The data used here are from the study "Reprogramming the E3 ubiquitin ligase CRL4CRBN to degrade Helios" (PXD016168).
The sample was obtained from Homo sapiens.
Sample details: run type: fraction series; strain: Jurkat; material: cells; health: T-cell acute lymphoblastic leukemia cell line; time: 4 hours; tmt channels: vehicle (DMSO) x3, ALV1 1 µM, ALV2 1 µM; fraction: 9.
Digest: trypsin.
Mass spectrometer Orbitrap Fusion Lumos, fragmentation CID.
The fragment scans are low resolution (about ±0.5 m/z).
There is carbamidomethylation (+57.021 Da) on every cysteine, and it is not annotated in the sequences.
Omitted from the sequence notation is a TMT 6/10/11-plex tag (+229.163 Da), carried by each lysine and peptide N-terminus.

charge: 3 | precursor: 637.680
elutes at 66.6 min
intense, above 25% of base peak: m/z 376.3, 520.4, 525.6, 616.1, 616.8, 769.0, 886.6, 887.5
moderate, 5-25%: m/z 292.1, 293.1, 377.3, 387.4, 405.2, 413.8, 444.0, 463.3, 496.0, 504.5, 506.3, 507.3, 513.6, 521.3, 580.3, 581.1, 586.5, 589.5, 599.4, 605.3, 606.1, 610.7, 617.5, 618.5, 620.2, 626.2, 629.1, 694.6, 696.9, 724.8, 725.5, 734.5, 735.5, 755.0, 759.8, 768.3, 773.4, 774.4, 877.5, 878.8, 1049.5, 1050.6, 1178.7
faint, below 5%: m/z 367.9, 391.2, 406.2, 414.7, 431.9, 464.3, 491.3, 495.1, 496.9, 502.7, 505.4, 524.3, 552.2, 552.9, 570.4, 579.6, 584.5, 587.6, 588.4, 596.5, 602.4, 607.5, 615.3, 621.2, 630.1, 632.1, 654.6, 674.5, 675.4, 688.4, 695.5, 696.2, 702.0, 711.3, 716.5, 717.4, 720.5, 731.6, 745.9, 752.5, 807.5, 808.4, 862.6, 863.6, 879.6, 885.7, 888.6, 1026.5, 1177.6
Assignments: [(376.3, "y1"), (463.3, "y2"), (520.4, "y3"), (734.5, "y5"), (862.6, "y6"), (431.9, "y6 2+"), (513.6, "y7 2+"), (674.5, "b4"), (773.4, "b5"), (886.6, "b6"), (444.0, "b6 2+"), (1049.5, "b7"), (525.6, "b7 2+"), (1177.6, "b8"), (589.5, "b8 2+"), (617.5, "y4-H2O"), (580.3, "b8-H2O 2+"), (377.3, "y1 M+1"), (464.3, "y2 M+1"), (521.3, "y3 M+1")]
Likeliest peptide: TDNNVIYQVDGSK (near certain, 99%)
Backbone bonds with an ion: 8 of 12; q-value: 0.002; Source protein: Centromere-associated protein E (CENPE, Q02224); Taxon: Homo sapiens; Observed mass: 1910.018 Da; Stretches of unproven order: T1-N4, V9-D10